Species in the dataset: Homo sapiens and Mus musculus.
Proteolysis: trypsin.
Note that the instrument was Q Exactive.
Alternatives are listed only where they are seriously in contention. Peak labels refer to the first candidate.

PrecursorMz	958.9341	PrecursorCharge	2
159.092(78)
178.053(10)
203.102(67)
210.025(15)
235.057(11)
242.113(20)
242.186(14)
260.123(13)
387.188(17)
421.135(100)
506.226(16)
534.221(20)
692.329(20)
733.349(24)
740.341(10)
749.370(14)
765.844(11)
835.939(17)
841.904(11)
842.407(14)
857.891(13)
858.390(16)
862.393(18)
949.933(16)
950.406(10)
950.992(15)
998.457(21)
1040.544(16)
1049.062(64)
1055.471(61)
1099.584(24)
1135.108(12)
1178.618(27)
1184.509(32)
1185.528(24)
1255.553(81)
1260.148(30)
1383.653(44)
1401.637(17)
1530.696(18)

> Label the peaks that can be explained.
[(203.102, "y(2)"), (387.188, "y(4)"), (998.457, "y(10)"), (1055.471, "y(11)"), (1184.509, "y(12)"), (1255.553, "y(13)"), (1383.653, "y(14)"), (692.329, "y(14)++"), (841.904, "y(16)++"), (235.057, "b(2)"), (421.135, "b(3)"), (534.221, "b(4)"), (733.349, "b(6)"), (862.393, "b(7)"), (1401.637, "b(13)"), (1530.696, "b(14)"), (765.844, "b(14)++"), (857.891, "b(16)++"), (506.226, "a(4)"), (949.933, "parent-H2O++"), (950.406, "parent-NH3++"), (242.186, "LK internal"), (159.092, "imm. W"), (842.407, "y(16)++ iso1"), (858.390, "b(16)++ iso1")]

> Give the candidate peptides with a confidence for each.
MCWLKAEGPGRGDEPSPS
Confidence: 0.99